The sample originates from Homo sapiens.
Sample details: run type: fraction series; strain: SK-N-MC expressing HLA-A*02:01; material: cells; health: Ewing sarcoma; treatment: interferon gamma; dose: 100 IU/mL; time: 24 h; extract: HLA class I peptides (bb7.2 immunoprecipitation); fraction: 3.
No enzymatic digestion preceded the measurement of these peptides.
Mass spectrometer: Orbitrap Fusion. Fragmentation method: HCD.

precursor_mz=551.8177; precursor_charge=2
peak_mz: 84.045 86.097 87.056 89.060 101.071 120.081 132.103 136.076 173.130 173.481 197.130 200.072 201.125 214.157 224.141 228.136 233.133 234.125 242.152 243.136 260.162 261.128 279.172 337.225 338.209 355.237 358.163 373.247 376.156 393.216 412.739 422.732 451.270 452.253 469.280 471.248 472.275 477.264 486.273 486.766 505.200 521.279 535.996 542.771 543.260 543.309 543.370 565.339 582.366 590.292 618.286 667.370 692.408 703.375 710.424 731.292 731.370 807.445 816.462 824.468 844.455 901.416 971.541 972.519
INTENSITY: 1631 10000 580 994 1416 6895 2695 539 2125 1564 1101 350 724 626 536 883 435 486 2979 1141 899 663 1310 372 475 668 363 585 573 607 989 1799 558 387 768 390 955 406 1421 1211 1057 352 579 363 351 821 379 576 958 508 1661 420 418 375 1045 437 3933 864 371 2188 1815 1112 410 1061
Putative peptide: QLINLQNFL, probability 0.99
Modified residues: none
Theoretical neutral mass: 1101.6182 Da
Error: +2.4 ppm
Matched intensity: 57%
Cleavages seen: 7 of 8
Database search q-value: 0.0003
Observed mass: 1101.621 Da
Residues whose order the peaks leave open: Q1-L2
Explained peaks: 84.045 (immonium Q-NH3) | 86.097 (immonium L/I) | 87.056 (immonium N) | 101.071 (a1) | 120.081 (immonium F) | 132.103 (y1) | 214.157 (a2) | 224.141 (b2-H2O) | 228.136 (IN internal) | 242.152 (b2) | 279.172 (y2) | 337.225 (b3-H2O) | 338.209 (b3-NH3) | 355.237 (b3) | 393.216 (y3) | 451.270 (b4-H2O) | 452.253 (b4-NH3) | 469.280 (b4) | 521.279 (y4) | 543.309 (p-NH3²⁺) | 565.339 (b5-NH3) | 582.366 (b5) | 692.408 (b6-H2O) | 710.424 (b6) | 807.445 (b7-NH3) | 824.468 (b7) | 844.455 (y7-NH3) | 971.541 (b8)